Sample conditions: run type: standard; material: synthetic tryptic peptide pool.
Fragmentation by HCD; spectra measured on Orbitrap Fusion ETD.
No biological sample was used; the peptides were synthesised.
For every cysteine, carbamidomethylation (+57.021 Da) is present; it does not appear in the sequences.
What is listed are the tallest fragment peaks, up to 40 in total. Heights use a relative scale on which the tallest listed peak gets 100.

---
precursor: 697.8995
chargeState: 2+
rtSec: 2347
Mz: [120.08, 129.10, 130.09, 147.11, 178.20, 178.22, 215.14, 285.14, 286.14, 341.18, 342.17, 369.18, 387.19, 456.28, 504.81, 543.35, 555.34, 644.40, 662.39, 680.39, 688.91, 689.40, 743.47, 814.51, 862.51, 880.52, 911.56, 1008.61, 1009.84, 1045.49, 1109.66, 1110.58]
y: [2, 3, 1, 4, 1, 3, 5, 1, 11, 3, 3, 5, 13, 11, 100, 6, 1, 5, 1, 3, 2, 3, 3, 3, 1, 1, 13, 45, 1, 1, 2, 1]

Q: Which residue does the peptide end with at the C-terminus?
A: Lysine, i.e. K.

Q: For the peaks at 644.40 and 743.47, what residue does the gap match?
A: The observed gap, 99.07, agrees with the residue mass of valine (V), 99.07.

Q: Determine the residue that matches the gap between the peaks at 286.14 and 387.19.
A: Observed 101.05, residue mass 101.05, matched to threonine (T).

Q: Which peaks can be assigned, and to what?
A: 147.11 y1 +K, 543.35 y5, 644.40 y6 +T, 743.47 y7 +V, 814.51 y8 +A, 911.56 y9 +P, 456.28 y9(2+), 1008.61 y10 +P, 504.81 y10(2+), 1109.66 y11 +T, 555.34 y11(2+), 286.14 b3 +GDL, 387.19 b4 +T, 129.10 y1-18, 130.09 y1-17, 369.18 b4-18, 215.14 LT internal

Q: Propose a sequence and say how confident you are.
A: GDLTPPAVTPVSLK 0.99

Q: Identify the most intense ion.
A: For m/z 504.81, the assignment is y10(2+): the last 10 residues (PPAVTPVSLK), charge 2+.

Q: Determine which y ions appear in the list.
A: y1, y5, y6, y7, y8, y9, y10 and y11.

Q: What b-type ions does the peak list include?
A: b3 and b4.

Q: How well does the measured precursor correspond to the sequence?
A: Against the calculated m/z of 697.8981, the error is +2.0 ppm.